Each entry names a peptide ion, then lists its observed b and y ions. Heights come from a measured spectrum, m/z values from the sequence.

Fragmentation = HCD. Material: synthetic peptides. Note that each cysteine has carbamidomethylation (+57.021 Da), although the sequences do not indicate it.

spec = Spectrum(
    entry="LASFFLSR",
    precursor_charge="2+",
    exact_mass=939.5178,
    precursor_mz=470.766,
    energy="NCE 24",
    peaks=[
    (175.119,2,"y1"),
    (185.128,40,"b2"),
    (261.655,2,"y4(2+)"),
    (262.151,5,"y2"),
    (272.160,7,"b3"),
    (335.190,2,"y5(2+)"),
    (375.235,11,"y3"),
    (378.706,3,"y6(2+)"),
    (522.303,34,"y4"),
    (669.372,17,"y5"),
    (756.404,100,"y6"),
    (827.441,26,"y7")
]
)

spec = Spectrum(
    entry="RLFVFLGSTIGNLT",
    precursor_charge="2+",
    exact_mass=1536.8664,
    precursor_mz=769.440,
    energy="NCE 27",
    peaks=[
    (120.066,2,"y1"),
    (233.150,19,"y2"),
    (270.192,2,"b2"),
    (404.214,7,"y4"),
    (417.261,12,"b3"),
    (511.295,3,"b9(2+)"),
    (516.329,25,"b4"),
    (567.837,4,"b10(2+)"),
    (596.348,10,"b11(2+)"),
    (618.346,3,"y6"),
    (653.369,17,"b12(2+)"),
    (663.398,23,"b5"),
    (709.911,100,"b13(2+)"),
    (762.399,4,"y8"),
    (776.482,44,"b6"),
    (833.503,15,"b7"),
    (875.483,4,"y9"),
    (920.535,15,"b8"),
    (1021.583,40,"b9"),
    (1134.667,41,"b10"),
    (1191.688,24,"b11"),
    (1305.731,44,"b12")
]
)

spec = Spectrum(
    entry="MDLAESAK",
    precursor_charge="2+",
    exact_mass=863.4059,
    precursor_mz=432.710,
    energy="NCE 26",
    peaks=[
    (147.113,4,"y1"),
    (218.150,4,"y2"),
    (247.075,41,"b2"),
    (305.182,14,"y3"),
    (309.676,2,"y6(2+)"),
    (360.159,6,"b3"),
    (434.225,15,"y4"),
    (505.262,41,"y5"),
    (618.346,70,"y6"),
    (733.373,100,"y7")
]
)

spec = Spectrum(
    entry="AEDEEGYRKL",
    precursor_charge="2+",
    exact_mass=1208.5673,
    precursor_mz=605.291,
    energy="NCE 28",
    peaks=[
    (132.102,2,"y1"),
    (201.087,65,"b2"),
    (260.197,10,"y2"),
    (316.114,44,"b3"),
    (383.216,6,"y6(2+)"),
    (416.298,14,"y3"),
    (445.157,20,"b4"),
    (447.738,29,"y7(2+)"),
    (505.251,100,"y8(2+)"),
    (539.744,8,"b9(2+)"),
    (569.772,47,"y9(2+)"),
    (574.199,8,"b5"),
    (579.361,14,"y4"),
    (631.221,2,"b6"),
    (636.383,96,"y5"),
    (765.425,62,"y6"),
    (894.468,33,"y7"),
    (950.385,8,"b8"),
    (1009.495,87,"y8"),
    (1078.480,3,"b9"),
    (1138.537,4,"y9")
]
)

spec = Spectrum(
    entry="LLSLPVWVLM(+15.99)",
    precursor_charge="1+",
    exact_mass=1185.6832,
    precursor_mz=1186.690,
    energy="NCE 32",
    peaks=[
    (166.053,23,"y1"),
    (227.175,8,"b2"),
    (279.137,86,"y2"),
    (314.207,100,"b3"),
    (378.206,12,"y3"),
    (427.292,20,"b4"),
    (524.344,11,"b5"),
    (564.285,31,"y4"),
    (623.413,9,"b6"),
    (760.406,30,"y6"),
    (809.492,10,"b7"),
    (873.490,4,"y7"),
    (908.560,10,"b8"),
    (1021.644,1,"b9")
]
)

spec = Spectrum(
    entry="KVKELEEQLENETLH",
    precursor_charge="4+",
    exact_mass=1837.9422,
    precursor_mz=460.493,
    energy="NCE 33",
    peaks=[
    (156.077,100,"y1"),
    (200.136,1,"b5(3+)"),
    (228.171,5,"b2"),
    (269.161,22,"y2"),
    (356.266,2,"b3"),
    (364.221,3,"b6(2+)"),
    (370.208,16,"y3"),
    (428.742,14,"b7(2+)"),
    (485.308,1,"b4"),
    (492.772,24,"b8(2+)"),
    (499.251,8,"y4"),
    (549.314,4,"b9(2+)"),
    (598.392,4,"b5"),
    (613.294,22,"y5"),
    (613.835,1,"b10(2+)"),
    (727.435,6,"b6"),
    (742.337,2,"y6"),
    (856.477,7,"b7"),
    (984.536,5,"b8")
]
)

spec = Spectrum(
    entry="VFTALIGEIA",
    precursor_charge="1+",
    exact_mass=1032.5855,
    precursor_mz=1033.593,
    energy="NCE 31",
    peaks=[
    (247.144,19,"b2"),
    (348.192,19,"b3"),
    (419.229,70,"b4"),
    (532.313,100,"b5"),
    (645.397,20,"b6"),
    (702.419,17,"b7"),
    (831.461,26,"b8")
]
)

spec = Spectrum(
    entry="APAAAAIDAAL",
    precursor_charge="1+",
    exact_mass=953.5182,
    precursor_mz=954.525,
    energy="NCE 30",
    peaks=[
    (169.097,13,"b2"),
    (203.139,1,"y2"),
    (240.134,41,"b3"),
    (311.171,66,"b4"),
    (382.208,100,"b5"),
    (453.246,93,"b6"),
    (566.330,22,"b7"),
    (681.357,28,"b8"),
    (752.394,16,"b9"),
    (823.431,6,"b10")
]
)

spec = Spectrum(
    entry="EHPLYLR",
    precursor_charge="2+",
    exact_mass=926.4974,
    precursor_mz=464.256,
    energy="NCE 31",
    peaks=[
    (175.119,7,"y1"),
    (267.109,33,"b2"),
    (288.203,2,"y2"),
    (331.205,6,"y5(2+)"),
    (399.735,3,"y6(2+)"),
    (451.266,5,"y3"),
    (564.350,5,"y4"),
    (661.403,100,"y5")
]
)

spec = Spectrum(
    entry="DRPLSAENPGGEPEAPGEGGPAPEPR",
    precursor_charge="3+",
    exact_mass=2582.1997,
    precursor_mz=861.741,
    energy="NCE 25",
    peaks=[
    (272.135,5,"b2"),
    (272.172,15,"y2"),
    (333.682,2,"y6(2+)"),
    (442.217,2,"b8(2+)"),
    (482.272,3,"b4"),
    (490.743,1,"b9(2+)"),
    (498.267,14,"y4"),
    (519.254,6,"b10(2+)"),
    (532.262,66,"y11(2+)"),
    (547.765,8,"b11(2+)"),
    (567.781,17,"y12(2+)"),
    (569.304,4,"y5"),
    (612.286,18,"b12(2+)"),
    (640.341,2,"b6"),
    (660.813,3,"b13(2+)"),
    (666.357,8,"y6"),
    (680.828,100,"y14(2+)"),
    (723.378,5,"y7"),
    (725.334,11,"b14(2+)"),
    (745.350,2,"y15(2+)"),
    (760.852,27,"b15(2+)"),
    (769.384,10,"b7"),
    (773.860,1,"y16(2+)"),
    (780.400,18,"y8"),
    (850.897,25,"y18(2+)"),
    (883.427,48,"b8"),
    (902.411,2,"b18(2+)"),
    (907.919,2,"y19(2+)"),
    (909.442,3,"y9"),
    (930.922,2,"b19(2+)"),
    (959.432,2,"b20(2+)"),
    (966.464,7,"y10"),
    (1037.501,6,"b10"),
    (1043.477,2,"b22(2+)"),
    (1063.517,81,"y11"),
    (1094.522,8,"b11"),
    (1134.554,11,"y12"),
    (1156.543,2,"y24(2+)"),
    (1223.565,77,"b12"),
    (1263.596,3,"y13"),
    (1360.649,36,"y14"),
    (1449.661,6,"b14"),
    (1520.698,20,"b15"),
    (1546.713,1,"y16")
]
)

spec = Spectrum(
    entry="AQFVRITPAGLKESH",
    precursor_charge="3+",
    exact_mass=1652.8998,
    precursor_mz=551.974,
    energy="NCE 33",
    peaks=[
    (156.077,45,"y1"),
    (200.103,58,"b2"),
    (243.109,31,"y2"),
    (250.627,3,"y4(2+)"),
    (301.674,10,"b5(2+)"),
    (307.169,4,"y5(2+)"),
    (335.680,9,"y6(2+)"),
    (347.171,6,"b3"),
    (358.216,3,"b6(2+)"),
    (371.198,3,"y7(2+)"),
    (372.151,15,"y3"),
    (408.740,10,"b7(2+)"),
    (419.725,44,"y8(2+)"),
    (457.266,4,"b8(2+)"),
    (470.248,4,"y9(2+)"),
    (500.246,20,"y4"),
    (521.296,2,"b10(2+)"),
    (602.341,13,"b5"),
    (604.841,6,"y11(2+)"),
    (613.330,6,"y5"),
    (654.375,19,"y12(2+)"),
    (670.352,30,"y6"),
    (706.406,9,"b13(2+)"),
    (715.425,11,"b6"),
    (727.909,100,"y13(2+)"),
    (741.389,17,"y7"),
    (749.922,5,"b14(2+)"),
    (791.939,5,"y14(2+)"),
    (816.473,27,"b7"),
    (838.442,38,"y8"),
    (939.489,3,"y9"),
    (984.562,3,"b9"),
    (1041.584,7,"b10"),
    (1154.668,4,"b11")
]
)

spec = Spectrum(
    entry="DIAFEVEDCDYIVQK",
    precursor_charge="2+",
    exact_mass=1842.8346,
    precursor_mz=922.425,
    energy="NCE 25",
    peaks=[
    (147.113,14,"y1"),
    (229.118,42,"b2"),
    (275.171,28,"y2"),
    (300.155,73,"b3"),
    (374.240,53,"y3"),
    (447.224,27,"b4"),
    (487.324,17,"y4"),
    (576.266,38,"b5"),
    (634.795,7,"y10(2+)"),
    (650.387,11,"y5"),
    (675.335,24,"b6"),
    (699.316,6,"y11(2+)"),
    (765.414,11,"y6"),
    (772.851,18,"y12(2+)"),
    (804.377,8,"b7"),
    (808.369,7,"y13(2+)"),
    (919.404,2,"b8"),
    (925.445,23,"y7"),
    (1040.472,52,"y8"),
    (1079.435,2,"b9"),
    (1169.514,100,"y9"),
    (1194.462,5,"b10"),
    (1268.583,84,"y10"),
    (1357.525,11,"b11"),
    (1397.625,62,"y11"),
    (1470.609,10,"b12"),
    (1544.694,24,"y12"),
    (1569.678,2,"b13"),
    (1615.731,11,"y13")
]
)

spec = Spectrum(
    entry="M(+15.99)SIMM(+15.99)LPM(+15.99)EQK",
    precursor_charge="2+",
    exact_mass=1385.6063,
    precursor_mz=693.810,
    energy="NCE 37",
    peaks=[
    (147.113,22,"y1"),
    (235.075,59,"b2"),
    (275.171,14,"y2"),
    (348.159,63,"b3"),
    (404.214,10,"y3"),
    (479.199,9,"b4"),
    (551.249,9,"y4"),
    (626.235,2,"b5"),
    (648.302,100,"y5"),
    (761.386,23,"y6"),
    (908.422,8,"y7"),
    (1039.462,10,"y8")
]
)

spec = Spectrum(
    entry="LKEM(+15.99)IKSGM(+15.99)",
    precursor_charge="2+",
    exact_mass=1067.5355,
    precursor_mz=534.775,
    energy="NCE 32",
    peaks=[
    (166.053,21,"y1"),
    (223.075,9,"y2"),
    (242.186,53,"b2"),
    (310.107,17,"y3"),
    (371.229,19,"b3"),
    (438.202,34,"y4"),
    (478.233,100,"y8(2+)"),
    (518.264,11,"b4"),
    (551.286,30,"y5"),
    (631.348,6,"b5"),
    (698.321,28,"y6"),
    (759.443,5,"b6"),
    (827.364,95,"y7"),
    (903.497,6,"b8"),
    (955.459,8,"y8")
]
)